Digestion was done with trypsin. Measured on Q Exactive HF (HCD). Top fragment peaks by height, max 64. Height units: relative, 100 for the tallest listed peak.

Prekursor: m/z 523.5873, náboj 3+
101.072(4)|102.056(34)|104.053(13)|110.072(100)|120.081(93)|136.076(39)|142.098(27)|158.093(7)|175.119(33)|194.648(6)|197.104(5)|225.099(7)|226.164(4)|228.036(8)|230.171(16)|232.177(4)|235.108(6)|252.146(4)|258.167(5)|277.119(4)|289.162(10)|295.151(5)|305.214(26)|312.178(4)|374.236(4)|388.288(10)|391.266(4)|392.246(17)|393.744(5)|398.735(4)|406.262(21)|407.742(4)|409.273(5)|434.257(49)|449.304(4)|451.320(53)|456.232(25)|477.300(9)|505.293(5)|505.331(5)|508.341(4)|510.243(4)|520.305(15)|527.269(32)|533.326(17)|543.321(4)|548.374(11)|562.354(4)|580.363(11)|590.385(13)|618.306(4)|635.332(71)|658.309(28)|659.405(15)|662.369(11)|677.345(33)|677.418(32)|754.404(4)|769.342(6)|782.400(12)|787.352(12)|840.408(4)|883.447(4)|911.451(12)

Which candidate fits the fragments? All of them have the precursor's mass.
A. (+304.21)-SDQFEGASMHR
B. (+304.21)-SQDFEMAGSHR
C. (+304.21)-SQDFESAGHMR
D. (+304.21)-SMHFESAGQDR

B
How many b and y ions match? 8 for A, 11 for B, 8 for C and 2 for D.

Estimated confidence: firm
Peak identities:
imm. Q	101.072
imm. E	102.056
imm. M	104.053
imm. H	110.072
imm. F	120.081
y1-NH3	158.093
y1	175.119
SH-CO internal	197.104
SH internal	225.099
FE internal	277.119
y2-NH3	295.151
intact tag	305.214
y2	312.178
b1	392.246
y4	456.232
y5-NH3	510.243
b2	520.305
y5	527.269
b3-NH3	618.306
b3	635.332
y6	658.309
a4	754.404
y7-H2O	769.342
b4	782.400
y7	787.352
a5	883.447
b5	911.451